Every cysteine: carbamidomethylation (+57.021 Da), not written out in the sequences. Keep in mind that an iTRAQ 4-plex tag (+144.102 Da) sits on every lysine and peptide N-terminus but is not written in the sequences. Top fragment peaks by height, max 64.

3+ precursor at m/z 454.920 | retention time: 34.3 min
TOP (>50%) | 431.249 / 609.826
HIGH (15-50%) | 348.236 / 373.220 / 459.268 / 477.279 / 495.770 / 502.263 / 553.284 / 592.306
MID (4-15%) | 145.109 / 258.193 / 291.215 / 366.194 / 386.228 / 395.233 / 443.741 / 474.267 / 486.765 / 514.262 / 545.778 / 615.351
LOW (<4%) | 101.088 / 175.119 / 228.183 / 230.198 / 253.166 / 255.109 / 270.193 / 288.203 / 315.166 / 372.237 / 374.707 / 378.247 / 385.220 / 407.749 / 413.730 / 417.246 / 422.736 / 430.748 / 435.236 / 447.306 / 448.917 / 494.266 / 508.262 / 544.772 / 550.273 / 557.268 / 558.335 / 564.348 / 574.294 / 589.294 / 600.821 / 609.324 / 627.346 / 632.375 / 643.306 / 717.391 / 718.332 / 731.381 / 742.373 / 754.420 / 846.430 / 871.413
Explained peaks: 431.249 y6++, 348.236 y2, 373.220 b2, 495.770 y7++, 502.263 b3, 592.306 y4, 477.279 y3, 459.268 y3-H2O, 553.284 y8++, 443.741 b6++, 291.215 y1, 145.109 intact tag, 486.765 y7-H2O++, 474.267 a3, 386.228 b5++, 366.194 y5-NH3++, 615.351 b4, 258.193 b1, 514.262 internal DELR, 508.262 b7++, 385.220 internal LRD, 374.707 y5++, 574.294 y4-H2O, 731.381 y5-NH3, 422.736 y6-NH3++, 270.193 internal LR, 230.198 a1, 448.917 parent-H2O+++, 544.772 y8-NH3++, 754.420 b5-NH3
Leading candidate: LDELRDEGK (0.99)
Calculated mass: 1361.7394 Da; Matched intensity: 75%; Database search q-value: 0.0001; Source protein: Albumin (ALB, P02768); Position in protein: 206-214; Organism: Homo sapiens; Order not fixed by the main ion series: none

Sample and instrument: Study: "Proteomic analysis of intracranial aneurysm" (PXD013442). Species of origin: Homo sapiens. Pooled tissue disrupted in liquid nitrogen, lysed in 0.5% SDS/100 mM TEAB, BCA assay; serum pooled and depleted with MARS-14 column; iTRAQ labelling; LC-MS/MS on LTQ Orbitrap. Experimental condition: material: brain vessel tissue; groups in itraq mix: control and three intracranial aneurysm subgroups (pooled). Digested with trypsin. MS/MS on LTQ Orbitrap, fragmentation by HCD.